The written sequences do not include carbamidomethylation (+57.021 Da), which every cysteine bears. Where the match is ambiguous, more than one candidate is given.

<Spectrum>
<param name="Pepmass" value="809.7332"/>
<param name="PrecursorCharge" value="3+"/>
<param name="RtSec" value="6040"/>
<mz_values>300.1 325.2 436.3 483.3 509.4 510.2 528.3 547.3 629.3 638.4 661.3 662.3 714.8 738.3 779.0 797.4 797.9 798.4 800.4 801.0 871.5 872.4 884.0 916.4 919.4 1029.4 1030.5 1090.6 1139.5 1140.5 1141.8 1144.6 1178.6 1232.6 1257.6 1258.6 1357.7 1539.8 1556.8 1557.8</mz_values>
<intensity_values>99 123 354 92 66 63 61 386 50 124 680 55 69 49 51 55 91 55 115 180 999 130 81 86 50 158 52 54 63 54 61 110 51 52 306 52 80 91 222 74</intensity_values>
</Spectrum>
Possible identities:
#1 GPAVLAEDYLDINGQPINPQM[+15.9949]R: 0.99
Formula: C105H167N29O35S
Calculated mass: 2426.1900 Da
Precursor mass error: -5.0 ppm
Share of listed intensity explained: 77%
Bond coverage: 11 of 21
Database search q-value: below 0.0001
Source protein: Vacuolar proton pump subunit B (AB1Y20_020079, A0AB34JWJ6)
Stretches of unproven order: G1-V4, L5-A6, D8-Y9, N13-G14, P16-I17, P19-R22
Explained peaks: y7 871.5; y5 661.3; y4 547.3; y7^2+ 436.3; b12 1257.6; b15 1556.8; b10 1029.4; y7 iso1 872.4; b7 638.4; b4 325.2; b11 1144.6; b15-NH3 1539.8; b9 916.4; b17^2+ 884.0; b15 iso1 1557.8; b14^2+ 714.8; b6 509.4; y5 iso1 662.3; b10 iso1 1030.5; b12 iso1 1258.6; b15^2+ 779.0; b12^2+ 629.3

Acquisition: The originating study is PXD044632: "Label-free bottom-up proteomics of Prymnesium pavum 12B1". Source organism: Prymnesium parvum. The sample: strain: 12B1; material: lyophilized cell pellet; extract: tryptic peptides (urea/SDS lysate). Digestion enzyme: trypsin. Run on Orbitrap Fusion, fragmented with CID. MS2 resolution: low (0.5 m/z tolerance).